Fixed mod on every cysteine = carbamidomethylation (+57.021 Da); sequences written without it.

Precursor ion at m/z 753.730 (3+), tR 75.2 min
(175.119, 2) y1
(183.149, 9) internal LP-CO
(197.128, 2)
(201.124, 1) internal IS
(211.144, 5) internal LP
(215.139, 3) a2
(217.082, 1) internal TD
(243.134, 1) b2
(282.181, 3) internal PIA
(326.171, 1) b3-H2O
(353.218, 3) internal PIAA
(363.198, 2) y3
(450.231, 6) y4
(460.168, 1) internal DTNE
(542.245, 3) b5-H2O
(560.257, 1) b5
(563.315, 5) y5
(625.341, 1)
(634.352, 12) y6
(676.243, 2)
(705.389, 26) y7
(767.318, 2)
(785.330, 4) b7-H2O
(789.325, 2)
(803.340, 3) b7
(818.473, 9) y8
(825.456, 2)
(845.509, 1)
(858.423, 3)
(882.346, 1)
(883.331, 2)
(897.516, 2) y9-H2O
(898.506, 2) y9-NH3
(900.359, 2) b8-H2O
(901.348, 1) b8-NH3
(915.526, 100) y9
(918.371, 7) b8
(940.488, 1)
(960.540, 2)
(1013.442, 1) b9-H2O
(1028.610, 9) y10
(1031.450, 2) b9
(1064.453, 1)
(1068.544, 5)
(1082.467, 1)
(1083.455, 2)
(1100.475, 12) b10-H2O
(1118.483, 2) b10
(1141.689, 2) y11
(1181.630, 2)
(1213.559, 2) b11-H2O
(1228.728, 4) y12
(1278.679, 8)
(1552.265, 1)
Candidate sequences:
  ELTDTNEDISILPIAALSSTR (very strong)
Molecular formula: C96H163N25O37
Calculated monoisotopic mass: 2258.1642 Da
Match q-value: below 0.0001
Neutral mass: 2258.168 Da
Apparently also in the isolation window: HSDNKIDFQEFMIMPLGADSIHEAIR (4+, m/z 754.37): 625.34 = y5; 825.46 = y7; 940.49 = y8; 1068.54 = y10; 1181.63 = y11; 1278.68 = y12

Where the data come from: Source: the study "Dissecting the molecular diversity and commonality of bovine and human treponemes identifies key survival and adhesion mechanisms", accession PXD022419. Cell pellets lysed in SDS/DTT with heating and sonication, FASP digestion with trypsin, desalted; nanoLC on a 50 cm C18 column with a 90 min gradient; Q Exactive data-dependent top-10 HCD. Conditions of this sample: organism: Treponema phagedenis; material: cell pellet. Digested with trypsin. The instrument used was Q Exactive.